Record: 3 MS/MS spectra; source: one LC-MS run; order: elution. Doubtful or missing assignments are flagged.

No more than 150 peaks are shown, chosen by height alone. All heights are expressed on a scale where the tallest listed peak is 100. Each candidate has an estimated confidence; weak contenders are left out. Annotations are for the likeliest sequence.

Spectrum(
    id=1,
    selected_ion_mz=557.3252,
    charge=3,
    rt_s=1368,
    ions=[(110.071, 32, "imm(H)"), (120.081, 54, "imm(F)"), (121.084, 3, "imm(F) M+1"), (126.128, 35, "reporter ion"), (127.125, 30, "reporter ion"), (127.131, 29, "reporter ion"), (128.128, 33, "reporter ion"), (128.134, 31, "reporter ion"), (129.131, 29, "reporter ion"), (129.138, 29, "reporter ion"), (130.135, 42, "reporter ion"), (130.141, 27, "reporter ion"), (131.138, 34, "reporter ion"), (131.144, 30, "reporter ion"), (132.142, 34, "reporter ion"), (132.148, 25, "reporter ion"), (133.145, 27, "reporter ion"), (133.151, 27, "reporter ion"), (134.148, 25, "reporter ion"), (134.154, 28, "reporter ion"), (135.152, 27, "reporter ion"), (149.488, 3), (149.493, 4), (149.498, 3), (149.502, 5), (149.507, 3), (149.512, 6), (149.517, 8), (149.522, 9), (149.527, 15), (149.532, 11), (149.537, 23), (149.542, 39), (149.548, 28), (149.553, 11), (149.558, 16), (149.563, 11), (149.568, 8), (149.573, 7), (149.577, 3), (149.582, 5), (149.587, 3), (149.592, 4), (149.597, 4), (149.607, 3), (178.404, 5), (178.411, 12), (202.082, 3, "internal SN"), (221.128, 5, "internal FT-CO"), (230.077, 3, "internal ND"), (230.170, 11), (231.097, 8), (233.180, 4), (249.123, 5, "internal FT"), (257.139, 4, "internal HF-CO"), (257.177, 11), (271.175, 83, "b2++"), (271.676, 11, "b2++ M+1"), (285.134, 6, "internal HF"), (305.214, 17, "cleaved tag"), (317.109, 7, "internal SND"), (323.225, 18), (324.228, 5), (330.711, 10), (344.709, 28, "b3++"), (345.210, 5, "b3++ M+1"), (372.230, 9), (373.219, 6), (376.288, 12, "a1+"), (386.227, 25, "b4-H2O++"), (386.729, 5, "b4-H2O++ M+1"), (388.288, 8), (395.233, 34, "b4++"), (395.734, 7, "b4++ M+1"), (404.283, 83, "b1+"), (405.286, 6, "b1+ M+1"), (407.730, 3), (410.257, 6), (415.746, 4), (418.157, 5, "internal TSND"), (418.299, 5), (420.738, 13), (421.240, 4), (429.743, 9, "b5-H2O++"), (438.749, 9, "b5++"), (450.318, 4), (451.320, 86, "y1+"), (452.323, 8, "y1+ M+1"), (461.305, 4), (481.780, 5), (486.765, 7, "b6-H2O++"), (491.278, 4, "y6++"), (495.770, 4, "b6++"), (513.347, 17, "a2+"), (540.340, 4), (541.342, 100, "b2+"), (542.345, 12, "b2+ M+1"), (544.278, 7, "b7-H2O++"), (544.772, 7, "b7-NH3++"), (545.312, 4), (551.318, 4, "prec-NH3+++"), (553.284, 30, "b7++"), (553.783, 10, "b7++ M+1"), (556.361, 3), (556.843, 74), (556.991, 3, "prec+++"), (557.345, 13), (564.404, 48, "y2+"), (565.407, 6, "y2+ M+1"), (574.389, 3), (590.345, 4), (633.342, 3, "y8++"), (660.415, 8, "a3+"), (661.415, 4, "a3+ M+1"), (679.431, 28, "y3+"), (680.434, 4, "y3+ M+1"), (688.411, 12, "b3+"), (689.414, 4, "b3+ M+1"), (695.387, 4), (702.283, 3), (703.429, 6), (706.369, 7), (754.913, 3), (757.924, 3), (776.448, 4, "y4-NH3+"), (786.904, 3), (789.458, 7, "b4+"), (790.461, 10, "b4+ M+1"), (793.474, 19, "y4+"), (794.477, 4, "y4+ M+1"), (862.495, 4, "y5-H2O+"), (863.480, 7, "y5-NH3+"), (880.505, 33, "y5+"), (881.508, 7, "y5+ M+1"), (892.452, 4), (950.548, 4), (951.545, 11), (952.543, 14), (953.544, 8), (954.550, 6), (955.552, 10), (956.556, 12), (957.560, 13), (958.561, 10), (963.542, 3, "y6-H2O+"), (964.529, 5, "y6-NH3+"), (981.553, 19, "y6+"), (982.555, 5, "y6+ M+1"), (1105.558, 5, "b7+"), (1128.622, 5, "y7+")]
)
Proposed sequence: [TMTpro]-VHFTSNDLK[TMTpro] as its M+1 isotope
How sure: 99%
Modified residues: a TMTpro tag on the N-terminus and a TMTpro tag on K9
Observed mass: 1668.954 Da (M+1 peak)

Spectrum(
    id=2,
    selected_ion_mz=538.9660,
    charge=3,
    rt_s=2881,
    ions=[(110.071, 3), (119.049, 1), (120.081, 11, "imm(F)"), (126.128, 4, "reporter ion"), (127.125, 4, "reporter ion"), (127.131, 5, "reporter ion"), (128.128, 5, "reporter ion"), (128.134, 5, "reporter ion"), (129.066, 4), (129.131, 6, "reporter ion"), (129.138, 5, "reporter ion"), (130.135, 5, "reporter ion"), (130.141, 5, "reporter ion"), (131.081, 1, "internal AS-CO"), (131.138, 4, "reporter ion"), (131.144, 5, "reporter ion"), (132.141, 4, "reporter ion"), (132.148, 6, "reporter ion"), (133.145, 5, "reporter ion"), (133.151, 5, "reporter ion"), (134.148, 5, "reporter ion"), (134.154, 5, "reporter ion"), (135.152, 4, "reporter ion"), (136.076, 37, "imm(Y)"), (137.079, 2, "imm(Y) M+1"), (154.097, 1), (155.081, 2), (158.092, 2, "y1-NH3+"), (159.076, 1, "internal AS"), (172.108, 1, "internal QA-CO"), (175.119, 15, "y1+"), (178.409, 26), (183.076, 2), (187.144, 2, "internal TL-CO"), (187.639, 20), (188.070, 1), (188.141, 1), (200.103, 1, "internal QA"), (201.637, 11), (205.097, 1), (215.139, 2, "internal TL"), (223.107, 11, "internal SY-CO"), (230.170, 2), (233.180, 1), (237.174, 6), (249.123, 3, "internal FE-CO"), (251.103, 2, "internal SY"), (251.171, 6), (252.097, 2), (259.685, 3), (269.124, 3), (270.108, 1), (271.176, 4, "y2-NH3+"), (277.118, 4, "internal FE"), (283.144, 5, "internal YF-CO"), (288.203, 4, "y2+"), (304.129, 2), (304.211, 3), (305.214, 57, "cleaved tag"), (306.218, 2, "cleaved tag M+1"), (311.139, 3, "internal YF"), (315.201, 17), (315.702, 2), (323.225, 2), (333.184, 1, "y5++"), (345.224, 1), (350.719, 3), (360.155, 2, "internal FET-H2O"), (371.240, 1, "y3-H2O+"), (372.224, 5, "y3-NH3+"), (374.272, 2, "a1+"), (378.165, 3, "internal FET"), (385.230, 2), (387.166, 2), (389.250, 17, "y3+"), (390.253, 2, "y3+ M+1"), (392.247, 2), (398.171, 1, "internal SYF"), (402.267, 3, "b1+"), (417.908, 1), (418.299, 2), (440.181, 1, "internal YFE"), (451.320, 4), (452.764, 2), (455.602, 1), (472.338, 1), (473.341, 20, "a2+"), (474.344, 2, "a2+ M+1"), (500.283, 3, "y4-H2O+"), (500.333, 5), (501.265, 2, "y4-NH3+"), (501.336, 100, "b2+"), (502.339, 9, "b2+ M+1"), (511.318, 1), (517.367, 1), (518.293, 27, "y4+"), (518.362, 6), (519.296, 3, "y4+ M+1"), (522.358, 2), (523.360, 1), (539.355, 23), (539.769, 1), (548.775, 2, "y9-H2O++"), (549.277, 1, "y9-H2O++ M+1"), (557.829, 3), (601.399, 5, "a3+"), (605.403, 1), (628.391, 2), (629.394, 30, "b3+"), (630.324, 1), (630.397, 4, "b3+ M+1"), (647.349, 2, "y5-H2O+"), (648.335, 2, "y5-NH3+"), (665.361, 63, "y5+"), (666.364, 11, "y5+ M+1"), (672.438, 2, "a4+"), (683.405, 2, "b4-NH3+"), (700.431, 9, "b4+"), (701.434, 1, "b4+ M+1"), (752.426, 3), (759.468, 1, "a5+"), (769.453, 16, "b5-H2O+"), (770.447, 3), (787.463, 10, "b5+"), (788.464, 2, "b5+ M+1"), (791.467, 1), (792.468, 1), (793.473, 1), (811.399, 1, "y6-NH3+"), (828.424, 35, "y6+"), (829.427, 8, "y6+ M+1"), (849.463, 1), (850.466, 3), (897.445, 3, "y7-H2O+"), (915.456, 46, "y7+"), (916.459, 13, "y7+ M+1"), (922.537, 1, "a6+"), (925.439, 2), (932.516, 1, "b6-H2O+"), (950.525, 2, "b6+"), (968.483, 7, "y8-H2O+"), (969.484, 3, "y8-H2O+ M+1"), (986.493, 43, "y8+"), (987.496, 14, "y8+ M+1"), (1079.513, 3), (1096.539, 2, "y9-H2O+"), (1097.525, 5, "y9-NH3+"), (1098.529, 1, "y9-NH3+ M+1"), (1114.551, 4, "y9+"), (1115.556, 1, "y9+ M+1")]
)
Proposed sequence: [TMTpro]-PVQASYFETLR
How sure: 99%
Modified residues: a TMTpro tag on the N-terminus
Observed mass: 1613.876 Da

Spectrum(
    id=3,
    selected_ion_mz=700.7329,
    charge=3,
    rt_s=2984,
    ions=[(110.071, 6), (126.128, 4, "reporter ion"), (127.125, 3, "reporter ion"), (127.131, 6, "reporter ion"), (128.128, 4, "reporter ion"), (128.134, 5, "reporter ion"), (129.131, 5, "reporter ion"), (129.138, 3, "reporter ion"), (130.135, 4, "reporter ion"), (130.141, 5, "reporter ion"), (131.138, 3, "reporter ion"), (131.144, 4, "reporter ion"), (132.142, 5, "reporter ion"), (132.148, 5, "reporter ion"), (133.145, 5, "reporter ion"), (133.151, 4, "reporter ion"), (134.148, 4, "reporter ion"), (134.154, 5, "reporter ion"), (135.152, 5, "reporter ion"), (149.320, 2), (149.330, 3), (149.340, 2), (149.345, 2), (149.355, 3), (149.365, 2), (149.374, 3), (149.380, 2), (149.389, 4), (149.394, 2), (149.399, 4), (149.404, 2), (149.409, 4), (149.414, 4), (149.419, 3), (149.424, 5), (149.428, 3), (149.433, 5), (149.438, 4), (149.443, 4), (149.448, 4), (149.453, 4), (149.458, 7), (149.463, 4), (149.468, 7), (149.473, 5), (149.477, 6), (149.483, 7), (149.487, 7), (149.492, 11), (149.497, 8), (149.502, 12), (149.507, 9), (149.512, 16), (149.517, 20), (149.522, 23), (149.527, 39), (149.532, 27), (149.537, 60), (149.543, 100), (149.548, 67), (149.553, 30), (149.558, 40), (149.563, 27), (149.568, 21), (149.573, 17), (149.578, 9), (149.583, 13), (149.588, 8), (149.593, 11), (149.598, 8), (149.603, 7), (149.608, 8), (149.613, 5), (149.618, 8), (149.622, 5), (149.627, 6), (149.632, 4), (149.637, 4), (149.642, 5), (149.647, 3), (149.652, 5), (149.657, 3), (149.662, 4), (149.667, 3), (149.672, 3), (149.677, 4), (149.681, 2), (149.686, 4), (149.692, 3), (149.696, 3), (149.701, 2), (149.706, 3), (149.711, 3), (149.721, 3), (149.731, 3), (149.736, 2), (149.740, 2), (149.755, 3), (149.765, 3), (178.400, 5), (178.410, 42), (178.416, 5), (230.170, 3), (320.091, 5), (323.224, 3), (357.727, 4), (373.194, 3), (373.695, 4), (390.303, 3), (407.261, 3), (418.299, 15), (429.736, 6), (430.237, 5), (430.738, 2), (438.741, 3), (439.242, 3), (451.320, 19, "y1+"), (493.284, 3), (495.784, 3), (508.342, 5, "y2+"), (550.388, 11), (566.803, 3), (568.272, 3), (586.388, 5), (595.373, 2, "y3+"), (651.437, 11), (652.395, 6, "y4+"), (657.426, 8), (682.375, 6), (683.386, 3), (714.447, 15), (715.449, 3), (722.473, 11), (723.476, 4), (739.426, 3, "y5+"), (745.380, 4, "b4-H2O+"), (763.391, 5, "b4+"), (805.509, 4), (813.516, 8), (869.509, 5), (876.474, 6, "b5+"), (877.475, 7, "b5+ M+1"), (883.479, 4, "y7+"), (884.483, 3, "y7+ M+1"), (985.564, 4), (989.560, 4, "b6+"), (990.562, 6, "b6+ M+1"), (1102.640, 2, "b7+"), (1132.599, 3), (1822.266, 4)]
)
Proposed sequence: [TMTpro]-QDQSIILLGSSGSGK[TMTpro] as its M+2 isotope
How sure: 70%
Observed mass: 2099.177 Da (M+2 peak)

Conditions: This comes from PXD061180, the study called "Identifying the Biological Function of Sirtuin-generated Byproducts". Organism(s): Homo sapiens. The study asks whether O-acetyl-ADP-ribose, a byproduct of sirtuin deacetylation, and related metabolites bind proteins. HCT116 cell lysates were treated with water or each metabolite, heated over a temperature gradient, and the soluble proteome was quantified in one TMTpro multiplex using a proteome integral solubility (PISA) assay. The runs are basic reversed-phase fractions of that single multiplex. Recorded for this sample: strain: HCT116; material: cell lysate; extract: soluble fraction after 48-58 °C heat gradient; multiplexed treatments: water control, O-acetyl-ADP-ribose, ADP-ribose, nicotinamide, NAD, AMP (1 mM each). The protease used was trypsin. Mass spectrometer: Orbitrap Fusion Lumos. Fragmentation method: HCD.